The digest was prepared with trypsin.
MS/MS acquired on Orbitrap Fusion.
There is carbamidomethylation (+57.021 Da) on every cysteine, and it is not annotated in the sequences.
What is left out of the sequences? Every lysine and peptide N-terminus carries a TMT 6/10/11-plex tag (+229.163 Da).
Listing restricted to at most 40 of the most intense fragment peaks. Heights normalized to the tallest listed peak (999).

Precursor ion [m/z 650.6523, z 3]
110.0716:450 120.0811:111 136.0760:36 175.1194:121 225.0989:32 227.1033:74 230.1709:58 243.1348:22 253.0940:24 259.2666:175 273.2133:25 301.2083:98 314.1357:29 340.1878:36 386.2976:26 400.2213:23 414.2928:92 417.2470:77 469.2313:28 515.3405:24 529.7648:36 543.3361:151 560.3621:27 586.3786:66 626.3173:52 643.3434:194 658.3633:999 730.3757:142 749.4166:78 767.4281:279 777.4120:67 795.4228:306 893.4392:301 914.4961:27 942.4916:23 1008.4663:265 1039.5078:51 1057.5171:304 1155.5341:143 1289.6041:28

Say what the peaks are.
{"H immonium": 110.0716, "F immonium": 120.0811, "Y immonium": 136.0760, "y1": 175.1194, "int(DH-CO)": 225.0989, "int(PE)": 227.1033, "whole tag": 230.1709, "int(IE)": 243.1348, "int(DH)": 253.0940, "a1": 273.2133, "b1": 301.2083, "int(SPE)": 314.1357, "int(PEL)": 340.1878, "a2": 386.2976, "y3-NH3": 400.2213, "b2": 414.2928, "y3": 417.2470, "int(PELE)": 469.2313, "a3": 515.3405, "b3": 543.3361, "y5-NH3": 626.3173, "y5": 643.3434, "b4": 658.3633, "y6": 730.3757, "a5": 767.4281, "b5-H2O": 777.4120, "b5": 795.4228, "y7": 893.4392, "a6": 914.4961, "b6": 942.4916, "y8": 1008.4663, "b7-H2O": 1039.5078, "b7": 1057.5171, "y9": 1155.5341, "b9-H2O": 1289.6041}

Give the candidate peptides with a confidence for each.
AIEDHFDYSPELER
Probability: 0.99